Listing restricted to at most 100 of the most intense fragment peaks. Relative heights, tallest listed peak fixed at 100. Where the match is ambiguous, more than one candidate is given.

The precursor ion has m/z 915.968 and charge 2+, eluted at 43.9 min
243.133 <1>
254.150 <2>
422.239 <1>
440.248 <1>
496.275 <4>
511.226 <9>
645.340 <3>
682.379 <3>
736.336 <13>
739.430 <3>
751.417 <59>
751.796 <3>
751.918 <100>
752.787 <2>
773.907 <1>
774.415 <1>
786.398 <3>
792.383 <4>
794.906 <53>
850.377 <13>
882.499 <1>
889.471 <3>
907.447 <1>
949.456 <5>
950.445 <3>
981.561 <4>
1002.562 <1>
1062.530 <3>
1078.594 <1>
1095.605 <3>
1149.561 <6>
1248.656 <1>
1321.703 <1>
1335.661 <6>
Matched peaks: y5 (511.226) | y7 +PQ (736.336) | y8 +N (850.377) | y9 +V (949.456) | y10 +L (1062.530) | y11 +S (1149.561) | y13 +SV (1335.661) | y16++ +PGV (794.906) | b2 +IE (243.133) | b5 +PGV (496.275) | b7 +SV (682.379) | b9 +SL (882.499) | b10 +V (981.561) | b11 +N (1095.605) | y16-NH3++ (786.398) | precursor-NH3++ (907.447) | internal-PGV (254.150) | internal-PGVSV (440.248)
Top hit: IEPGVSVSLVNPQPSNGH - high, 99%
Matched intensity: 41%
Bond coverage: 8 of 17
Protein: Leucine--tRNA ligase, cytoplasmic (LARS1, Q9P2J5)
Protein's organism: Homo sapiens
Order taken from the database: I1-E2, P3-V5, S6-V7, P12-Q13, P14-H18

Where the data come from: The sample was prepared from Homo sapiens. Fragment ions were generated by HCD.